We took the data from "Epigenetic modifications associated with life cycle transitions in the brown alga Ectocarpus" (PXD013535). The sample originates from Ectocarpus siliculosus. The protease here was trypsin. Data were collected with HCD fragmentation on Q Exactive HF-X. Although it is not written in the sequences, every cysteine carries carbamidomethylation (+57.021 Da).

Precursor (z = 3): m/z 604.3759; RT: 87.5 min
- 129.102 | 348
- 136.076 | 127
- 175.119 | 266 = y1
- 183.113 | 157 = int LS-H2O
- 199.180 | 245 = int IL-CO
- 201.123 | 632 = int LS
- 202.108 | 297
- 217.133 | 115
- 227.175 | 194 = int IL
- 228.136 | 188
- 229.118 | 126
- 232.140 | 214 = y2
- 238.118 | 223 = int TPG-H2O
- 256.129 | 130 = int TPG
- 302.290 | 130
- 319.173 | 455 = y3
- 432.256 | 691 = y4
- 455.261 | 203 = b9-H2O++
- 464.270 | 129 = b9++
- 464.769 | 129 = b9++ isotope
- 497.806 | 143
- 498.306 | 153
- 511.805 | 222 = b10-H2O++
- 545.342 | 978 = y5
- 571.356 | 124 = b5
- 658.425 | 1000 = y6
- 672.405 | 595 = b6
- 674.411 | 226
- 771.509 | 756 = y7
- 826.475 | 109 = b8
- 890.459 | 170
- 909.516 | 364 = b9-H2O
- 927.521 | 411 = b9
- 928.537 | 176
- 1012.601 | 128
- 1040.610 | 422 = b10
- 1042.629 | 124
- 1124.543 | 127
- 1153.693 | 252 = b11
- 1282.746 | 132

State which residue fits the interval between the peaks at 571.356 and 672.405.
The gap amounts to 101.049; the matching residue is threonine (T) at residue mass 101.048.

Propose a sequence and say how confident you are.
LRSTITPGTILILLSGR
How sure: 99%
Lower-ranked matches: none

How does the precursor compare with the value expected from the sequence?
The calculated m/z comes out at 604.3753, for an error of +1.0 ppm.